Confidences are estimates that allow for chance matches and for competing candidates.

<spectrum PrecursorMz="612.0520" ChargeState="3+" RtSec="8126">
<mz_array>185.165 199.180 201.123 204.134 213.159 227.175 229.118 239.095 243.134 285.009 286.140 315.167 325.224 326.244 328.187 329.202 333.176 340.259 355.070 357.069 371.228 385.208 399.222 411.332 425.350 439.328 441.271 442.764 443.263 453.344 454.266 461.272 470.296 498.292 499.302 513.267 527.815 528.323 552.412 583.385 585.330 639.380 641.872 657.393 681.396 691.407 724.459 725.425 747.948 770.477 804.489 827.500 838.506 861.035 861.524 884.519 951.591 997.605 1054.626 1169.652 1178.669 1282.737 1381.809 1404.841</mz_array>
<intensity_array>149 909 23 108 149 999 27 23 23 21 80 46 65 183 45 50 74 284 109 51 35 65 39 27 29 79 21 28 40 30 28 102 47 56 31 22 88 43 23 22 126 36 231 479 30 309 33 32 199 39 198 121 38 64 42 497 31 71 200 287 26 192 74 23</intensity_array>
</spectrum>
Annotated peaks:
  185.165 IV-CO internal
  199.180 a2
  201.123 LD-CO internal
  204.134 y2
  213.159 IV internal
  227.175 b2
  229.118 LD internal
  286.140 LDG internal
  315.167 y3-H2O
  325.224 PVK internal
  326.244 LIV internal
  328.187 VLD internal
  329.202 y6^2
  333.176 y3
  340.259 b3
  385.208 VLDG internal
  399.222 LDGL internal
  425.350 a4
  439.328 LLIV internal
  441.271 IVLD internal
  442.764 y9^2
  443.263 y4-H2O
  453.344 b4
  454.266 PVKE internal
  461.272 y4
  499.302 y10^2
  527.815 y11^2
  552.412 b5
  585.330 y12^2
  639.380 y6-H2O
  641.872 y13^2
  657.393 y6
  691.407 y14^2
  747.948 y15^2
  770.477 y7
  804.489 y16^2
  827.500 y8
  861.035 y17^2
  884.519 y9
  997.605 y10
  1054.626 y11
  1169.652 y12
  1282.737 y13
  1381.809 y14
Proposed peptide: ILLIVLDGLGGLPVKEGK
ID confidence: very strong, 99%
Formula: C86H152N20O23 | Monoisotopic mass: 1833.1339 Da | Intensity explained: 90% | Bond coverage: 15 of 17 | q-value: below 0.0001 | From protein: Probable 2,3-bisphosphoglycerate-independent phosphoglycerate mutase (apgM, O66820) | Residues: 15-32 | Taxon: Aquifex aeolicus | Observed mass: 1833.134 Da

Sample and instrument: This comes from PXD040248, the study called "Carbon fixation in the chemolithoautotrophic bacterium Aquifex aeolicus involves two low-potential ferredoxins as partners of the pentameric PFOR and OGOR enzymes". The biological material was derived from Aquifex aeolicus. Sample conditions: strain: VF5; material: cells; medium: SME mineral medium with H2/CO2 and thiosulfate; time: late exponential phase; extract: soluble fraction. Proteins were proteolysed with trypsin. Setup: Q Exactive, HCD.